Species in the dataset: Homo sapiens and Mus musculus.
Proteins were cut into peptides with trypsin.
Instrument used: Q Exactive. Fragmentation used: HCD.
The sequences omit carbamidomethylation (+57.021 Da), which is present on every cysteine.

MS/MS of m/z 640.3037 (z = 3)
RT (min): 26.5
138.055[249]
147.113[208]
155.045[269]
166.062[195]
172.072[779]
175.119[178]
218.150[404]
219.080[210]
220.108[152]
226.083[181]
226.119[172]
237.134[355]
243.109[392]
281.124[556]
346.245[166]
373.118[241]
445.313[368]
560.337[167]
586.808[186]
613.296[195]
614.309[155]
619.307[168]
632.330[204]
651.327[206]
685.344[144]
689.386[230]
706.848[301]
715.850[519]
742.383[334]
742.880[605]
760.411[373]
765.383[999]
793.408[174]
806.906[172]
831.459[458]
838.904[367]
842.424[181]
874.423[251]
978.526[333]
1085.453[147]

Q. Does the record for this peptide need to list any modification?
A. Affirmative: oxidation on M4.

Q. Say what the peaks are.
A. 147.11 (y1), 155.05 (b2-NH3), 172.07 (b2), 218.15 (y2), 219.08 (internal AM(+15.99)), 226.08 (b3-NH3), 243.11 (b3), 346.25 (y3), 373.12 (b4-NH3), 445.31 (y4), 560.34 (y5), 586.81 (y11(2+)), 651.33 (y12(2+)), 689.39 (y6), 706.85 (y13-H2O(2+)), 715.85 (y13(2+)), 765.38 (y14(2+)), 806.91 (y15-CH4SO(2+)), 831.46 (y8), 838.90 (y15(2+)), 842.42 (y16-CH4SO(2+)), 874.42 (y16(2+)), 978.53 (y9)

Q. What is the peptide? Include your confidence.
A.
1) GNAM(+15.99)VEEGHFAAEDVKAK (99%)

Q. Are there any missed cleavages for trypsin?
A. No cut occurred after K16, so the count is 1.